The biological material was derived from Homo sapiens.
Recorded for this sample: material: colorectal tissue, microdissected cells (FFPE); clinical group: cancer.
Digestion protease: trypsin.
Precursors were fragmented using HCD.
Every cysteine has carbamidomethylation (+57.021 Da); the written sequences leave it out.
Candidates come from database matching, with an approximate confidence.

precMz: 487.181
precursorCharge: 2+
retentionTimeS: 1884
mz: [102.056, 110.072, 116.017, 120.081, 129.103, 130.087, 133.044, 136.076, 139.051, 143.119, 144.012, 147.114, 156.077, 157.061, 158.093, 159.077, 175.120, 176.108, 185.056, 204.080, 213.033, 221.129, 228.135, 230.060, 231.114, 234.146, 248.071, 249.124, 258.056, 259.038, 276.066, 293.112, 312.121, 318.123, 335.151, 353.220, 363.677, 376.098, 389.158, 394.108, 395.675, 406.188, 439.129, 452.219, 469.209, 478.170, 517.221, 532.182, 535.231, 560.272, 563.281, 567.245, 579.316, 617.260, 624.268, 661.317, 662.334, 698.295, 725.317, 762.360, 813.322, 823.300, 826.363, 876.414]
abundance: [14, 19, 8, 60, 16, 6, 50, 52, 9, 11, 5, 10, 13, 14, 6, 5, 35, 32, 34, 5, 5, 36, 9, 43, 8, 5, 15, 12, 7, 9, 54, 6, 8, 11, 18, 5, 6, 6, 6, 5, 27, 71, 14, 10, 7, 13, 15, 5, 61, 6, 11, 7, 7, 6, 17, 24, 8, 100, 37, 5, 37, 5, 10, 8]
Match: CDYEACR [0.99]
Modifications: only the fixed ones
Molecular formula: C37H56N12O15S2
Cleavages seen: 6 of 6
Protein match: E3 ubiquitin-protein ligase UBR5 (UBR5, O95071)
Observed mass: 972.347 Da
Peak assignments:
698.295	y5
406.188	y3
535.231	y4
276.066	b2
136.076	Imm-Y
133.044	a1
813.322	y6
175.120	y1
335.151	y2
248.071	a2
517.221	y4-H2O
102.056	Imm-E
439.129	b3
478.170	parent-H2O++
318.123	y2-NH3
258.056	b2-H2O
158.093	y1-NH3
293.112	YE internal
389.158	y3-NH3